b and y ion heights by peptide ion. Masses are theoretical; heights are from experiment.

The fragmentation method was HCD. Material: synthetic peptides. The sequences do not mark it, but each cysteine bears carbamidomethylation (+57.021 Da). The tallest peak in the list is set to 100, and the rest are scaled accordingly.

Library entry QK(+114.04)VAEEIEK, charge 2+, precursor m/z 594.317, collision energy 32
[817.430, 100] y7,
[718.362, 94] y6,
[276.155, 37] y2,
[147.113, 34] y1,
[647.325, 28] y5,
[518.282, 25] y4,
[389.239, 22] y3,
[799.394, 9] b6,
[371.204, 8] b2,
[470.272, 7] b3,
[1059.568, 5] y8,
[530.288, 4] y8^2,
[1041.521, 4] b8,
[912.479, 3] b7,
[409.219, 2] y7^2

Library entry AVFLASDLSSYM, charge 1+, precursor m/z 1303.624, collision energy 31
[318.181, 100] b3,
[431.265, 65] b4,
[502.302, 56] b5,
[704.361, 46] b7,
[817.445, 23] b8,
[589.334, 17] b6,
[171.113, 13] b2,
[313.122, 8] y2,
[904.477, 6] b9,
[400.154, 2] y3,
[487.186, 2] y4,
[150.058, 1] y1

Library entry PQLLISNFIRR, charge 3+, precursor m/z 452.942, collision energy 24
[453.269, 100] y7^2,
[566.353, 60] y9^2,
[630.383, 31] y10^2,
[509.811, 16] y8^2,
[226.119, 14] b2,
[339.203, 4] b3,
[396.727, 2] y6^2,
[175.119, 1] y1,
[452.287, 1] b4

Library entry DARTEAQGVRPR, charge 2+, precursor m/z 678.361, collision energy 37
[620.847, 100] y11^2,
[272.172, 25] y2,
[343.172, 12] b3,
[573.263, 12] b5,
[175.119, 10] y1,
[783.458, 10] y7,
[187.071, 8] b2,
[1013.549, 8] y9,
[584.363, 5] y5,
[772.358, 5] b7,
[829.380, 5] b8,
[928.448, 5] b9,
[1084.549, 5] b10,
[392.233, 2] y7^2,
[428.273, 2] y3,
[507.278, 2] y9^2,
[585.329, 2] y10^2,
[912.501, 2] y8

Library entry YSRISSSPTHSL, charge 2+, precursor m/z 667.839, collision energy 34
[110.071, 100] immonium H,
[979.484, 97] b9,
[602.291, 45] b11^2,
[558.775, 33] b10^2,
[781.384, 32] b7,
[356.193, 29] y3,
[554.293, 7] y5,
[219.134, 6] y2,
[407.204, 5] b3,
[694.352, 4] b6,
[1116.543, 4] b10,
[607.320, 3] b5,
[815.389, 3] y8,
[132.102, 2] y1,
[439.722, 2] b8^2,
[490.246, 2] b9^2,
[520.288, 2] b4,
[641.325, 2] y6,
[728.357, 2] y7,
[878.437, 2] b8,
[251.103, 1] b2,
[391.196, 1] b7^2

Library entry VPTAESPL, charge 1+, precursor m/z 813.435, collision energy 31
[585.288, 100] b6,
[498.256, 81] b5,
[229.155, 77] y2,
[316.187, 40] y3,
[369.213, 37] b4,
[714.367, 32] y7,
[298.176, 31] b3,
[197.128, 26] b2,
[132.102, 2] y1